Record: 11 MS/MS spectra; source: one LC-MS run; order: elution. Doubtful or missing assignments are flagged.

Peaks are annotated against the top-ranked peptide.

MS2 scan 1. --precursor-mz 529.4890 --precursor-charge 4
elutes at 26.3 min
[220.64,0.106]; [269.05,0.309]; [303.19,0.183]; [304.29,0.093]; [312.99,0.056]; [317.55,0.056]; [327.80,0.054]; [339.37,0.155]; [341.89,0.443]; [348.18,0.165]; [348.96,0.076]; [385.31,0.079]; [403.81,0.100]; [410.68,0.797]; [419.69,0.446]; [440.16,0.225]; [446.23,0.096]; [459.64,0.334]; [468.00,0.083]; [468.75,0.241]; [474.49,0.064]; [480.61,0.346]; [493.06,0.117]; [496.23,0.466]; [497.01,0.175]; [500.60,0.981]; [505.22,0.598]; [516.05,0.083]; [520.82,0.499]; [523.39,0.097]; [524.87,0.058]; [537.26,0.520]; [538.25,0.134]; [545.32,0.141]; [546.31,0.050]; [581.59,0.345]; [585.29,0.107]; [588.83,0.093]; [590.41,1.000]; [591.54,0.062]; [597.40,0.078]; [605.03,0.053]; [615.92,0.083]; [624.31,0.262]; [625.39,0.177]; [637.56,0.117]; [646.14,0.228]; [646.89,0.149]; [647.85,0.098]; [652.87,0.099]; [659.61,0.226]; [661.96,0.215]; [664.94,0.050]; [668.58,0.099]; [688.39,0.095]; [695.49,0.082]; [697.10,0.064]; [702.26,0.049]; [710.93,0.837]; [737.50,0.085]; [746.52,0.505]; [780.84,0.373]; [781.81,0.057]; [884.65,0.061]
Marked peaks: 303.19 y2, 440.16 y3, 220.64 y3^2, 537.26 y4, 624.31 y5, 695.49 y6, 348.18 y6^2, 590.41 y10^2, 545.32 b3, 341.89 b4^2, 385.31 b5^2, 646.14 b9^2, 710.93 b10^2, 746.52 b11^2, 664.94 y11-18^2, 668.58 y12-98^2, 419.69 b6-98^2, 597.40 b9-98^2, 661.96 b10-98^2, 505.22 parent-98^4, 538.25 y4 iso1, 546.31 b3 iso1
Candidates:
#1 (tmt)-VSEHSS(ph)PEEEASPHQR	high
#2 (tmt)-VSEHS(ph)SPEEEASPHQR	very low
The peaks do not settle the modification site.
Calculated monoisotopic mass: 2113.9269 Da
Mass error: +0.0 ppm
Intensity explained: 45%

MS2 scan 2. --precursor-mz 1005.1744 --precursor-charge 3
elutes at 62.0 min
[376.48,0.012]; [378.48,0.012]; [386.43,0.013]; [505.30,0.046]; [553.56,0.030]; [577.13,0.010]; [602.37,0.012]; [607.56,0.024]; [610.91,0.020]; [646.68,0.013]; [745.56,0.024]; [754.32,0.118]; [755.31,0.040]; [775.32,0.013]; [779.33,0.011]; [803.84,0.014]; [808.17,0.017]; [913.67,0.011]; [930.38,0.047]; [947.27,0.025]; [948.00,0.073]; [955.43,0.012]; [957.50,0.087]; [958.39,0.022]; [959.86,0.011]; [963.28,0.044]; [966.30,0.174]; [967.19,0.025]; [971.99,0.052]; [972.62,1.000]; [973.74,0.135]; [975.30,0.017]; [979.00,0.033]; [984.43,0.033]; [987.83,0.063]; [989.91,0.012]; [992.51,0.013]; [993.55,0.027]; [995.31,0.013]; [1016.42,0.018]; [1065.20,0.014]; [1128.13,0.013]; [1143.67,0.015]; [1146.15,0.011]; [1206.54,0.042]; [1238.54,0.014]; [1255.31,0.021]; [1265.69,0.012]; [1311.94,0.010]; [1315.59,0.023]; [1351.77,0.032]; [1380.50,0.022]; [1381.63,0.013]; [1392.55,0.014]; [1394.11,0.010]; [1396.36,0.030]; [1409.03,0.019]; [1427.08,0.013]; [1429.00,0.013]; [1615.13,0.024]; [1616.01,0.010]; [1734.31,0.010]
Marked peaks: 505.30 y2, 553.56 y5^2, 1255.31 b18^2, 1206.54 b18-98^2, 754.32 b11^2 or y9^2, 972.62 parent-98^3
Candidates:
#1 (tmt)-RPEAVQNTS(ph)VDASEDQK(tmt)DEK(tmt)	low
#2 (tmt)-RPEAVQNT(ph)SVDASEDQK(tmt)DEK(tmt)	very low
#3 (tmt)-RPEAVQNTSVDAS(ph)EDQK(tmt)DEK(tmt)	very low
The peaks do not settle the modification site.

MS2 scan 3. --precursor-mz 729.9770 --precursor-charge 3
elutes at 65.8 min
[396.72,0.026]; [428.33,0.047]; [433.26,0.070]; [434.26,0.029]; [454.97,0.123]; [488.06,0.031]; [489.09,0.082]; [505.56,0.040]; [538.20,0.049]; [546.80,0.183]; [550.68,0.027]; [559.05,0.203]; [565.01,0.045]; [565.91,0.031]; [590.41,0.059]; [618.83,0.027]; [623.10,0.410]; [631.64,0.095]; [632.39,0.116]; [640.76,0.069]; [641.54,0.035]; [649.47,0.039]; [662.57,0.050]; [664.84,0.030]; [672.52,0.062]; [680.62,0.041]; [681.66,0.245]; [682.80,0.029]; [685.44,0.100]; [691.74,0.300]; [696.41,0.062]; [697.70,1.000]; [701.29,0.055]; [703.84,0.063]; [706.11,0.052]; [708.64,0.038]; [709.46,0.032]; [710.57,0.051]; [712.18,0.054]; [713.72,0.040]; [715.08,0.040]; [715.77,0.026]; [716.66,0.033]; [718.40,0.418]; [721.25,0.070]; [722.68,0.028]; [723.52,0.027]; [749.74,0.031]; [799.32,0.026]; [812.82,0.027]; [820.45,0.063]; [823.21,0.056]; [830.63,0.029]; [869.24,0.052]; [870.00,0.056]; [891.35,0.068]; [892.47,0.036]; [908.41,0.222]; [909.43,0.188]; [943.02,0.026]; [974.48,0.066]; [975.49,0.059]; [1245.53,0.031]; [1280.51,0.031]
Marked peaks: 428.33 y4, 696.41 y6, 908.41 y8, 454.97 y8^2, 799.32 y15^2, 489.09 b7^2, 546.80 b8^2, 590.41 b9^2, 1280.51 b10, 631.64 b10-18^2, 697.70 parent-98^3
Candidates:
#1 (tmt)-HGS(ph)LSADDSTPDTS(ph)PGVR	low
#2 (tmt)-HGSLS(ph)ADDSTPDTS(ph)PGVR	low
The peaks do not settle the modification site.

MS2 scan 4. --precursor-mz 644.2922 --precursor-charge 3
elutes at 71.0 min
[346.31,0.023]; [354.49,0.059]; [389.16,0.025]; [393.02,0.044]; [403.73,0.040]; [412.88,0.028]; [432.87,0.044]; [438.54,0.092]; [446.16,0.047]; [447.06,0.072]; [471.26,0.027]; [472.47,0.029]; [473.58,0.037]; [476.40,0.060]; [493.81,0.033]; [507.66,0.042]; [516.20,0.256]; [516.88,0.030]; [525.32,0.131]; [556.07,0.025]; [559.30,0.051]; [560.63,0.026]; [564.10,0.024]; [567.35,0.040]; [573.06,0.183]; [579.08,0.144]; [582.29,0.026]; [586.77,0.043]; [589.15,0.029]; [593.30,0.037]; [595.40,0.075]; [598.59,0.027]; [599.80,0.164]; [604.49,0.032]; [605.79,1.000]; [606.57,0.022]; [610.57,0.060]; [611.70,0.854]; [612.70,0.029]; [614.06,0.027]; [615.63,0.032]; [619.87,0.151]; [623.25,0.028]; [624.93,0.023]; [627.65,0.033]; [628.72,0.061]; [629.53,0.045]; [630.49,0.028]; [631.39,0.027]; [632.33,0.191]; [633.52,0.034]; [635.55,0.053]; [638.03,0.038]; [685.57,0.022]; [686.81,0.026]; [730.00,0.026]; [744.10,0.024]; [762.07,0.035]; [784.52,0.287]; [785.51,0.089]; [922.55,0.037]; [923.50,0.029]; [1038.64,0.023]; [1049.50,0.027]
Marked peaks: 446.16 y4, 559.30 y5, 784.52 y8, 525.32 b8-98^2, 611.70 parent-98^3, 785.51 y8 iso1
Candidates:
#1 (tmt)-GSHS(ph)QSSS(ph)PGALTLGR	low
#2 (tmt)-GS(ph)HSQSSS(ph)PGALTLGR	very low
#3 (tmt)-GSHSQS(ph)SS(ph)PGALTLGR	very low
#4 (tmt)-GSHS(ph)QSS(ph)SPGALTLGR	very low
The peaks do not settle the modification site.

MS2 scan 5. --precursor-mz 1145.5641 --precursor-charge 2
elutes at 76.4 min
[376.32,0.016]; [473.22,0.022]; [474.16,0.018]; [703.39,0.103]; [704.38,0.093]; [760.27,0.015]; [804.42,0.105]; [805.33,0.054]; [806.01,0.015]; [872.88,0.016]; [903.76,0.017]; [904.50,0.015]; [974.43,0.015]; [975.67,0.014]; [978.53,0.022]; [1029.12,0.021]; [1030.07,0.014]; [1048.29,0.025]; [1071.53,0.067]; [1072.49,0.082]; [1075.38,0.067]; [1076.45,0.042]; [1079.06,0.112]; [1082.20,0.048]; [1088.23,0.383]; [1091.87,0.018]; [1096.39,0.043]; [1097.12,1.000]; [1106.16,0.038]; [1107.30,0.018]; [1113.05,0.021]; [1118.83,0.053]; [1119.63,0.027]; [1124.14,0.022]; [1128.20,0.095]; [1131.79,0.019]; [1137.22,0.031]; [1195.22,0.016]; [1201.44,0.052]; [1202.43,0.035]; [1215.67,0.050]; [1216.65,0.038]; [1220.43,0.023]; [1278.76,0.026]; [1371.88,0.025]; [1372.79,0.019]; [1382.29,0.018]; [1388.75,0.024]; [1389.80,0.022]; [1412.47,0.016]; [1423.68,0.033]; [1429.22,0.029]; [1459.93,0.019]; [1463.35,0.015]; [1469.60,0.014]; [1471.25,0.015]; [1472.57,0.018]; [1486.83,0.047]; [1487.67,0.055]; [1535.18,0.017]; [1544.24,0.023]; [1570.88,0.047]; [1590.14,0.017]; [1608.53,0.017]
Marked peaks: 703.39 y4, 804.42 y5, 1071.53 y8, 1215.67 y10, 1371.88 y12, 1075.38 b9, 473.22 b3-98, 1201.44 b11-18, 1388.75 b14-98, 805.33 y5 iso1, 1076.45 b9 iso1, 1202.43 b11-18 iso1, 1216.65 y10 iso1, 1372.79 y12 iso1, 1389.80 b14-98 iso1
Candidates:
#1 (tmt)-S(ph)SSSSSSGVGSPAVTPTEK(tmt)	very low
#2 (tmt)-SSSSS(ph)SSGVGSPAVTPTEK(tmt)	very low
#3 (tmt)-SSSSSSS(ph)GVGSPAVTPTEK(tmt)	very low
#4 (tmt)-SSS(ph)SSSSGVGSPAVTPTEK(tmt)	very low
The peaks do not settle the modification site.

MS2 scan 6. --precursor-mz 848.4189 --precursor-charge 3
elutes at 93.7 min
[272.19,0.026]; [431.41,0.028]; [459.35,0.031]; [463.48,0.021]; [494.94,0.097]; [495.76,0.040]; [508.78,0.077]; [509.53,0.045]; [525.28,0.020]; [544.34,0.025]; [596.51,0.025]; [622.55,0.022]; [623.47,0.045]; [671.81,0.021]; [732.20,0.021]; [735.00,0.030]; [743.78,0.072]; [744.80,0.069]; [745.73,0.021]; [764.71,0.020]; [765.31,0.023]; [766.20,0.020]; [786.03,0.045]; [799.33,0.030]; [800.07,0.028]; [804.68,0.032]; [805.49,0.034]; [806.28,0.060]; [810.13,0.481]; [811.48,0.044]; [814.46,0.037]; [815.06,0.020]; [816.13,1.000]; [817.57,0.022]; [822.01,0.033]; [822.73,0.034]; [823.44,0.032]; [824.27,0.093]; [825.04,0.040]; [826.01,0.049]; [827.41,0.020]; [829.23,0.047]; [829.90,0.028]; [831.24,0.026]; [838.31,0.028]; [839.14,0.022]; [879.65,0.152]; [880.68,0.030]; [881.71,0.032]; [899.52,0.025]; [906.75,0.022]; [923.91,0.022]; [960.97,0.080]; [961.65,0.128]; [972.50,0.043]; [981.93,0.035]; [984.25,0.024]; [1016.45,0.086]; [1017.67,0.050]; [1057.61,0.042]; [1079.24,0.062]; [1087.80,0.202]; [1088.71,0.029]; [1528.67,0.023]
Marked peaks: 272.19 y2, 1057.61 y9, 459.35 b5^2, 1016.45 b6, 508.78 b6^2, 743.78 b10^2, 879.65 b13^2, 960.97 b14^2, 525.28 y5-98, 1528.67 y14-98, 1087.80 b17-98^2, 816.13 parent-98^3
Candidates:
#1 (tmt)-K(tmt)GESGVPEEDTGLYPSS(ph)PR	moderate
#2 (tmt)-K(tmt)GESGVPEEDTGLYPS(ph)SPR	very low
The peaks do not settle the modification site.

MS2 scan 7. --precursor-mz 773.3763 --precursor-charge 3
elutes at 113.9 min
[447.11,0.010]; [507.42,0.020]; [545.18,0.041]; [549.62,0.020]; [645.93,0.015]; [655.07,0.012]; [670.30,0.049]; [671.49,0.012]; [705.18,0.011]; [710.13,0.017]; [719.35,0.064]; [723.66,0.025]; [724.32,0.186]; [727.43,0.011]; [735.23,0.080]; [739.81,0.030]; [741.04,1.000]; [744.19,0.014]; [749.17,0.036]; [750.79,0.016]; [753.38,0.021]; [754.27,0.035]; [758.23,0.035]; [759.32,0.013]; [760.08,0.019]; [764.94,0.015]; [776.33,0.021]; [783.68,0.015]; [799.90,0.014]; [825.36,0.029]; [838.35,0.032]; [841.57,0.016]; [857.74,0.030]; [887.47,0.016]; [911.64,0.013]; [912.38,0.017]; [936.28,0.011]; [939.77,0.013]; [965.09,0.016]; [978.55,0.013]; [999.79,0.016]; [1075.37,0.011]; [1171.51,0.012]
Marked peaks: 670.30 y3, 739.81 y10^2, 545.18 b3, 838.35 y13-98^2, 1171.51 b10-98, 719.35 b12-98^2, 776.33 b13-98^2, 857.74 b14-98^2, 741.04 parent-98^3, 671.49 y3 iso1
Candidates:
#1 (tmt)-SLDGAS(ph)VSENHEIYMK(tmt)	moderate
#2 (tmt)-SLDGASVS(ph)ENHEIYMK(tmt)	very low
The peaks do not settle the modification site.

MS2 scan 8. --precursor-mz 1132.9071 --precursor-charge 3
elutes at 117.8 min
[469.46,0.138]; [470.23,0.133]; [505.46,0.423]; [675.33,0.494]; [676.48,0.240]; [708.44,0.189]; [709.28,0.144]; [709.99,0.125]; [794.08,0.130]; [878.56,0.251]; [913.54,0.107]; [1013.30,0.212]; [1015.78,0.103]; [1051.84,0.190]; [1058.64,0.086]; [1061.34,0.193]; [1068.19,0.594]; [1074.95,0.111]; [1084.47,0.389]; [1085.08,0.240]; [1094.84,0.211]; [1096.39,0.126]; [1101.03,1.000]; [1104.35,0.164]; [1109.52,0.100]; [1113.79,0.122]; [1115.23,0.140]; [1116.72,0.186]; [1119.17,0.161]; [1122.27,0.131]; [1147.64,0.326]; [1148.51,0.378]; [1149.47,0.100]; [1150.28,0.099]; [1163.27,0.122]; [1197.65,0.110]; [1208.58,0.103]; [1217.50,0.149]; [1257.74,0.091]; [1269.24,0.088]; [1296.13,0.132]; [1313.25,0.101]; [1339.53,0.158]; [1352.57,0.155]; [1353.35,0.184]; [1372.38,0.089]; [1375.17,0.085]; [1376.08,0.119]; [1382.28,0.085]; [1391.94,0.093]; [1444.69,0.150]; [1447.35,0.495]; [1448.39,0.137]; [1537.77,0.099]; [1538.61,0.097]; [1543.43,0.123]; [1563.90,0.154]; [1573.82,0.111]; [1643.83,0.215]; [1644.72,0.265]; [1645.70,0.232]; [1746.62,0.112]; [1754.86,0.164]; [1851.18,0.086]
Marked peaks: 505.46 y2, 675.33 y4, 708.44 b6, 1147.64 b11, 1643.83 b16, 1096.39 b22^2, 1068.19 y19-18^2, 1116.72 y20-18^2, 1296.13 y25-98^2, 1013.30 b21^2 or y18^2, 676.48 y4 iso1, 1644.72 b16 iso1
Candidates:
#1 (tmt)-APAPAAPAAAEPQAEAPAAAAS(ph)SEQSVAVK(tmt)E	very low
#2 (tmt)-APAPAAPAAAEPQAEAPAAAASSEQS(ph)VAVK(tmt)E	very low
#3 (tmt)-APAPAAPAAAEPQAEAPAAAASS(ph)EQSVAVK(tmt)E	very low
The peaks do not settle the modification site.

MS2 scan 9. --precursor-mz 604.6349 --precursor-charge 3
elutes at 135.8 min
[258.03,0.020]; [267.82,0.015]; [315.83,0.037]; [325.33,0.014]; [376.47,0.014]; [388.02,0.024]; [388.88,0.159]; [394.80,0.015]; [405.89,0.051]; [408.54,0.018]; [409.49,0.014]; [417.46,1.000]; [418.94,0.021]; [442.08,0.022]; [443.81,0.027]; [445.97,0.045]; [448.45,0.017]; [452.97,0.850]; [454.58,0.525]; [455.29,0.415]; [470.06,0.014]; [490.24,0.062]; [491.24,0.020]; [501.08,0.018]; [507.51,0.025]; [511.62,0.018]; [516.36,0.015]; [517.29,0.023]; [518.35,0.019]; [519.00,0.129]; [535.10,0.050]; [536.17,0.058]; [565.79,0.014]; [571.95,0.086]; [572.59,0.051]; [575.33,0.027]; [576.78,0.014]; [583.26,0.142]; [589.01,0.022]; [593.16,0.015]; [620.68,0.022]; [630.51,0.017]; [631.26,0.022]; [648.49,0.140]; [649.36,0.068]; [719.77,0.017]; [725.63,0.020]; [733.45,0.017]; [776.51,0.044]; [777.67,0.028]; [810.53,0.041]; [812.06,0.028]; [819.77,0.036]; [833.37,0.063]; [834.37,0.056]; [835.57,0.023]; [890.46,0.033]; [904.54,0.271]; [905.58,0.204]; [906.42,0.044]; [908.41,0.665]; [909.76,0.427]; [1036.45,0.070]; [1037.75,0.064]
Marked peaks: 908.41 y8, 454.58 y8^2, 490.24 y9^2, 1036.45 y10, 519.00 y10^2, 648.49 b4, 776.51 b5, 388.88 b5^2, 833.37 b6, 417.46 b6^2, 904.54 b7, 452.97 b7^2, 405.89 y8-98^2, 517.29 b3-18, 443.81 b7-18^2, 571.95 parent-98^3, 649.36 b4 iso1, 777.67 b5 iso1
Candidates:
#1 (tmt)-AFSIQGAPSDS(ph)GPLR	low
#2 (tmt)-AFSIQGAPS(ph)DSGPLR	low
The peaks do not settle the modification site.

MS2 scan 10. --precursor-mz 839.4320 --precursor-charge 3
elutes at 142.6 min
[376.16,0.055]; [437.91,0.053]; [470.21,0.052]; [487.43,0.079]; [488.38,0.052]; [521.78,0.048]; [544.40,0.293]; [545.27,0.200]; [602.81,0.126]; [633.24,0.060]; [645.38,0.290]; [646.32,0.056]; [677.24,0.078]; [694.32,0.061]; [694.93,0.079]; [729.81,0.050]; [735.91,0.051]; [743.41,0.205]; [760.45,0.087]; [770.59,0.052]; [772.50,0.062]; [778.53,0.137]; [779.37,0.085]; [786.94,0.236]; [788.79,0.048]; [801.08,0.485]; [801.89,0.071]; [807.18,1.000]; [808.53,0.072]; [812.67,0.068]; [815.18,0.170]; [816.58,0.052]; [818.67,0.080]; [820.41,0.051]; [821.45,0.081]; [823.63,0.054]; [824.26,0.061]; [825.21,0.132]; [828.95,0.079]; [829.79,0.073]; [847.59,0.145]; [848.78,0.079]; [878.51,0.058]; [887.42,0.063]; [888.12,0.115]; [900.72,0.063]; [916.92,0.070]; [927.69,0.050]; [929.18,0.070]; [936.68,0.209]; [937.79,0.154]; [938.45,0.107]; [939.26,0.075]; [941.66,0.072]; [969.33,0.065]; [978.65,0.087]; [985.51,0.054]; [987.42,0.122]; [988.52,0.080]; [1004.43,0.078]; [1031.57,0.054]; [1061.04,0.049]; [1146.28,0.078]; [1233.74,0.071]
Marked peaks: 376.16 y1, 544.40 y3, 645.38 y4, 760.45 y5, 847.59 y6, 1031.57 y8, 821.45 y13^2, 487.43 b2, 602.81 b9^2, 936.68 b15^2, 987.42 b16^2, 772.50 y13-98^2, 694.32 b11-98^2, 887.42 b15-98^2, 743.41 b11^2 or y5-17, 938.45 y15^2 or b16-98^2, 807.18 parent-98^3, 646.32 y4 iso1, 848.78 y6 iso1
Candidates:
#1 (tmt)-TRPGSFQSLS(ph)DALSDTPAK(tmt)	low
#2 (tmt)-TRPGSFQS(ph)LSDALSDTPAK(tmt)	very low
#3 (tmt)-TRPGS(ph)FQSLSDALSDTPAK(tmt)	very low
The peaks do not settle the modification site.

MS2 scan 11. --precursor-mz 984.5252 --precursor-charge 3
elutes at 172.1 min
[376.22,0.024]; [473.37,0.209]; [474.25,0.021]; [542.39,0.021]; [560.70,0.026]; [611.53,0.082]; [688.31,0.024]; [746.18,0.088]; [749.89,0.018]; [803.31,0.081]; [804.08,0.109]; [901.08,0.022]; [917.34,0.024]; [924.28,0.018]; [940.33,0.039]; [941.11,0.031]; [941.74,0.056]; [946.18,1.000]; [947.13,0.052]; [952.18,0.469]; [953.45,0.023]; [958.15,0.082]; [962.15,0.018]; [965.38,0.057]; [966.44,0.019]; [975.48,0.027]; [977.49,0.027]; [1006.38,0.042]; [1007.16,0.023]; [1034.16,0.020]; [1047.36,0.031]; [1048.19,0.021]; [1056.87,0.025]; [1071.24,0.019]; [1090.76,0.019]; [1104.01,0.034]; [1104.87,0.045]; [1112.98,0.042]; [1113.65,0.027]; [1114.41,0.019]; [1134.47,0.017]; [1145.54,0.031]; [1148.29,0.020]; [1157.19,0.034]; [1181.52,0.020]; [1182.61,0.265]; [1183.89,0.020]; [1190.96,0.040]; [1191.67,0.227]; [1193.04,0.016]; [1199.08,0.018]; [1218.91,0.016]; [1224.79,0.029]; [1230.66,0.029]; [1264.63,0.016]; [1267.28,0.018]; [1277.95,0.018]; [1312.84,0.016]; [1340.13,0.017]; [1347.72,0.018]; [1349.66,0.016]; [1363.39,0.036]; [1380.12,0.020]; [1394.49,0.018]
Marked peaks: 376.22 y1, 473.37 y2, 746.18 b9^2, 803.31 b10^2, 1006.38 b13^2, 1056.87 b14^2, 542.39 y3-98, 952.18 parent-98^3, 474.25 y2 iso1
Candidates:
#1 (tmt)-VAEQTFIK(tmt)DDYLETLSS(ph)PK(tmt)	moderate
#2 (tmt)-VAEQTFIK(tmt)DDYLETLS(ph)SPK(tmt)	very low
#3 (tmt)-VAEQTFIK(tmt)DDYLET(ph)LSSPK(tmt)	very low
The peaks do not settle the modification site.

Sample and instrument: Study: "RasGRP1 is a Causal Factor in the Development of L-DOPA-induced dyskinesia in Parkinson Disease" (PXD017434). The sample comes from Mus musculus. Sample details: material: striatum; treatment: L-DOPA; extract: phosphopeptide enrichment (Fe-NTA). The peptides come from proteins digested with trypsin. The instrument in this experiment was Orbitrap Fusion; ions were fragmented by CID. Fragments were measured at unit resolution, so match them within 0.5 m/z.